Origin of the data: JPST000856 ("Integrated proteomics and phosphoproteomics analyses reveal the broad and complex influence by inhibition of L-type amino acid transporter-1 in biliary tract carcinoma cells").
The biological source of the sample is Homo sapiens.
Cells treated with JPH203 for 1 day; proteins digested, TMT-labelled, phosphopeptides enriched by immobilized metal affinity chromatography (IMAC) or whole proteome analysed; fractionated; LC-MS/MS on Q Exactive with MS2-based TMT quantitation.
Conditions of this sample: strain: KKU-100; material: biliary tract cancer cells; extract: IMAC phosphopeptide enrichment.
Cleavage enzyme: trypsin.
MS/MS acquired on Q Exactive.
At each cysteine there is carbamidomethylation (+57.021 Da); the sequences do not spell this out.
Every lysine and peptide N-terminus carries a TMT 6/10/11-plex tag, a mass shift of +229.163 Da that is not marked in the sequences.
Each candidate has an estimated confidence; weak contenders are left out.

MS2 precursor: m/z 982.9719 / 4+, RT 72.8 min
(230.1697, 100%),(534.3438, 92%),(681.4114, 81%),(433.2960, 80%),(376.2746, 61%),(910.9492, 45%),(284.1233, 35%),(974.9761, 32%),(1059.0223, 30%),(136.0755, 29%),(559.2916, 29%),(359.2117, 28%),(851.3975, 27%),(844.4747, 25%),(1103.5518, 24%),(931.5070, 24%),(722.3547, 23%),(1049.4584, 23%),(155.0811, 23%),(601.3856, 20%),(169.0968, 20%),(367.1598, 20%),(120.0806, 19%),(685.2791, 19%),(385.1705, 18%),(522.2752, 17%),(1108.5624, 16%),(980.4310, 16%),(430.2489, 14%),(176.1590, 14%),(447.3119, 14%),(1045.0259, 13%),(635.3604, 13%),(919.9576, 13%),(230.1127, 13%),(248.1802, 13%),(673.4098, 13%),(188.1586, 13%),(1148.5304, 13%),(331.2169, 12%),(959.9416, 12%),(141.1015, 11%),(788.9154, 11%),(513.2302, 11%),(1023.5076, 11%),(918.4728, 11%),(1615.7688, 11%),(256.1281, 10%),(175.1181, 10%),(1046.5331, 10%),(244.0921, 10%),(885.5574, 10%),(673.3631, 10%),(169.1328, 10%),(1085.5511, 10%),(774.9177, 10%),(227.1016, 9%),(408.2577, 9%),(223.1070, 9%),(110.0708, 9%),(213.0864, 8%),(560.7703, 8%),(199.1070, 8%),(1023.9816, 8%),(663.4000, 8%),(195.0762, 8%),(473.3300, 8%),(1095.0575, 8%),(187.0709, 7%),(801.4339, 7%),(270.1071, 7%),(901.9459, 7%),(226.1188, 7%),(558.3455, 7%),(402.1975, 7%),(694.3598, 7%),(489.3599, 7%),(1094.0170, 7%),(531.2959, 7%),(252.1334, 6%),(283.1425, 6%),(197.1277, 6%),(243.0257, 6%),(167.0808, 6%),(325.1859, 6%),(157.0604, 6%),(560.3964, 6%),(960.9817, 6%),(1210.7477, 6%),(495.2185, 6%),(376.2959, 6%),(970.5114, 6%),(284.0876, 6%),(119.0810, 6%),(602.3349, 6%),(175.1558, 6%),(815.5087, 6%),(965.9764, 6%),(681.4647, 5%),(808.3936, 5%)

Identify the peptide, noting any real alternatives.
EAEYEES[Phospho]VAKEDQPAVPGETQGDSYFTGK, 0.99

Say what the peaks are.
imm F = 120.08; imm Y = 136.08; internal PA-CO = 141.10; internal PG = 155.08; internal PA = 169.10; internal VP-CO = 169.13; internal GE = 187.07; internal VP = 197.13; internal QP = 226.12; internal TQ = 230.11; cleaved tag = 230.17; internal DQ = 244.09; internal PGE = 284.12; internal AVPG = 325.19; a1 = 331.22; b1 = 359.21; y1 = 376.27; internal PGET = 385.17; b2 = 430.25; y2 = 433.30; internal PGETQ = 513.23; a3 = 531.30; y3 = 534.34; internal AKE = 558.35; b3 = 559.29; internal KED = 602.33; y4-H2O = 663.40; y4 = 681.41; a4 = 694.36; b4 = 722.35; b10-H3PO4 2+ = 788.92; y13 2+ = 808.39; y5 = 844.47; b5 = 851.40; b12-H3PO4 2+ = 910.95; y6 = 931.51; b12 2+ = 959.94; b13-H3PO4 2+ = 974.98; b6 = 980.43; b14-H3PO4 2+ = 1023.51; y7 = 1046.53; b7-H3PO4 = 1049.46; b15-H3PO4 2+ = 1059.02; y8-H2O = 1085.55; y8 = 1103.55; b16-H3PO4 2+ = 1108.56; b8-H3PO4 = 1148.53; y13 = 1615.77